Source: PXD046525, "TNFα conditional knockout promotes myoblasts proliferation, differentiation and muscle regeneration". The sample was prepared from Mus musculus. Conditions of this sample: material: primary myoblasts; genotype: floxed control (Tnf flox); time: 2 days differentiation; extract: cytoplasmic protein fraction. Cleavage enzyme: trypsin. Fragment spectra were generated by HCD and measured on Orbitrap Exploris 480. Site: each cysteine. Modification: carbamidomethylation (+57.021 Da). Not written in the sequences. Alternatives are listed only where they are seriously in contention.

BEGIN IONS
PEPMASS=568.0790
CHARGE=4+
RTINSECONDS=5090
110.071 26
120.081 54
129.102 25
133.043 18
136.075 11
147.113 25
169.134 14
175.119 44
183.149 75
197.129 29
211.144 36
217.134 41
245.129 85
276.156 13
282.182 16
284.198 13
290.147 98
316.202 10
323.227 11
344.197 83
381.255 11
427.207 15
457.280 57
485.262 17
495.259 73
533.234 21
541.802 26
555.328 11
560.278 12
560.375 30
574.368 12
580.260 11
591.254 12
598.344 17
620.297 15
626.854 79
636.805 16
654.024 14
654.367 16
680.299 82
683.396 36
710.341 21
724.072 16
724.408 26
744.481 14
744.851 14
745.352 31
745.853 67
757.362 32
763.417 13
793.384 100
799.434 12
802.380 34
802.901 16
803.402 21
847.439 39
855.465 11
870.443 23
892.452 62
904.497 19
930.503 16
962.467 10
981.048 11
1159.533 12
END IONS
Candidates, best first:
1. VPLHLLACLGLLVLHDSDRK [very strong]
Modified residues: only the fixed ones
Formula: C102H173N29O27S
Precursor error: +4.1 ppm
Matched intensity: 28%
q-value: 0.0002
From protein: Molybdate-anion transporter (Mfsd5, Q921Y4)
Location: 383-402
Species: Mus musculus
Measured neutral mass: 2268.287 Da
Peak assignments:
| m/z | ion |
|---|---|
| 110.071 | H immonium |
| 129.102 | y1-H2O+ |
| 133.043 | C(cam) immonium |
| 147.113 | y1+ |
| 169.134 | a2+ |
| 197.129 | b2+ |
| 284.198 | int. LGL |
| 427.207 | y7-NH3++ |
| 485.262 | y8++ |
| 541.802 | y9++ |
| 574.368 | int. PLHLL |
| 598.344 | y10++ |
| 620.297 | y5+ |
| 626.854 | y11++ |
| 654.024 | y17+++ |
| 683.396 | y12++ |
| 724.072 | y19+++ |
| 724.408 | y19+++ isotope |
| 744.481 | b7+ |
| 757.362 | y6+ |
| 763.417 | y13++ |
| 855.465 | y15++ |
| 870.443 | y7+ |
| 904.497 | b8+ |